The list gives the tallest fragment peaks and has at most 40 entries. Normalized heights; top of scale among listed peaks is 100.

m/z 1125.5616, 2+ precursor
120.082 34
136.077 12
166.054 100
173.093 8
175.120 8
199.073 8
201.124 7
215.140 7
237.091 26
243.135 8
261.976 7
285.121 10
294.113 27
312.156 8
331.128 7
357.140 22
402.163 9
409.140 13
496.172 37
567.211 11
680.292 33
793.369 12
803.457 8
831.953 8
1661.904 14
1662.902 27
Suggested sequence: IESIDSLTNLEEIILASDGAM(+15.99) [probable, 90%]
Calculated monoisotopic mass: 2249.0985 Da
Mass error: +4.5 ppm
Share of listed intensity explained: 62%
Bond coverage: 8 of 20
Neutral mass: 2249.109 Da
Cleavage: one end was not made by the enzyme
Order taken from the database: I1-E2, S3-I14
Marked peaks: y1 at 166.054 | y2 at 237.091 | y3 at 294.113 | y4 at 409.140 | y5 at 496.172 | y6 at 567.211 | y7 at 680.292 | b2 at 243.135 | y2-CH4SO at 173.093 | b3-H2O at 312.156 | a2 at 215.140 | internal SI at 201.124 | internal ASDG at 331.128

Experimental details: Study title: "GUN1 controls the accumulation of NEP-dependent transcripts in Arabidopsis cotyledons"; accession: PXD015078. The sample under study is from Arabidopsis thaliana. The sample: strain: Col-0; genotype: wild type; material: seedlings (cotyledons); treatment: none (no lincomycin); time: 6 days after sowing; extract: soluble protein fraction. The proteins had been digested by trypsin. MS instrument: Q Exactive.